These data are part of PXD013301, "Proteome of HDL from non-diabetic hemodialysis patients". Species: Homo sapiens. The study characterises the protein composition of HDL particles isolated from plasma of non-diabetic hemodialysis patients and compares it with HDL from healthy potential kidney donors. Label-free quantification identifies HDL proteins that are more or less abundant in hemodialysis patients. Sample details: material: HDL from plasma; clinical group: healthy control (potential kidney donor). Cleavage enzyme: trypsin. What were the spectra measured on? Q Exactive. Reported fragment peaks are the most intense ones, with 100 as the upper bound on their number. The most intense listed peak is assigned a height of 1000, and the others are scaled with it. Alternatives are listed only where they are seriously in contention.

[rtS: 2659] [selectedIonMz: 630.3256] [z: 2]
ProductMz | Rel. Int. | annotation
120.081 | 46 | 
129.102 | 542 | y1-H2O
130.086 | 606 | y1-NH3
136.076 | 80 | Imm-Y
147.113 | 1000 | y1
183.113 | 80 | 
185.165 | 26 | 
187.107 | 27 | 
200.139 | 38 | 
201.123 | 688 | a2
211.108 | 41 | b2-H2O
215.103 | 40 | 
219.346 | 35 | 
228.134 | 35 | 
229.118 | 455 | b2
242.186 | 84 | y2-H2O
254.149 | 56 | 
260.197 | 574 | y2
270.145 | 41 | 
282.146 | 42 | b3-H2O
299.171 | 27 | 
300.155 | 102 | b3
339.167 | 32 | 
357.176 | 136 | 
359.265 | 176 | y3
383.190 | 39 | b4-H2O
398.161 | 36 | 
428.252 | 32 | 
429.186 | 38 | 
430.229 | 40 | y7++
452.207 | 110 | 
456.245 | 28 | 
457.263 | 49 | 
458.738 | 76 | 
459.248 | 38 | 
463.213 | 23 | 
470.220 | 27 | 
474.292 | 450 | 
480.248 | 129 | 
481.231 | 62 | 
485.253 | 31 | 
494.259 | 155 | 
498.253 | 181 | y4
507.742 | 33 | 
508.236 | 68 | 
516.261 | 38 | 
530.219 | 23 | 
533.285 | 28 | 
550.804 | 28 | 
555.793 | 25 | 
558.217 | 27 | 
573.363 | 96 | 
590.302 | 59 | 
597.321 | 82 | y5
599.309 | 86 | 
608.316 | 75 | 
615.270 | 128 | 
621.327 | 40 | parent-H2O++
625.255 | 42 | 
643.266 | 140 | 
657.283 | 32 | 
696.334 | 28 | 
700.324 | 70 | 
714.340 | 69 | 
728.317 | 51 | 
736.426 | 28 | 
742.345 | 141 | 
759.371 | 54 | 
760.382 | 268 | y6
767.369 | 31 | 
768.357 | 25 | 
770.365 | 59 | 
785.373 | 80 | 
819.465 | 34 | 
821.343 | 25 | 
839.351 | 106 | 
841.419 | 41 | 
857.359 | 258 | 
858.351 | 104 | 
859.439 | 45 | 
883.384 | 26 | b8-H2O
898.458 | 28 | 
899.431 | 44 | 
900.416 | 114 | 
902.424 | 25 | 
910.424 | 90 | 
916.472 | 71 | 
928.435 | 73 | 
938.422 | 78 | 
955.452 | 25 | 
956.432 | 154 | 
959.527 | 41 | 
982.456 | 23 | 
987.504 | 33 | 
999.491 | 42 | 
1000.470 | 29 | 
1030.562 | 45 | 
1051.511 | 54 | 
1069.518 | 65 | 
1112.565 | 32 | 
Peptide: DLATVYVDVLK with an aluminium ion in place of three protons (+23.958 Da); the site is not settled (0.90)
Neutral mass: 1258.637 Da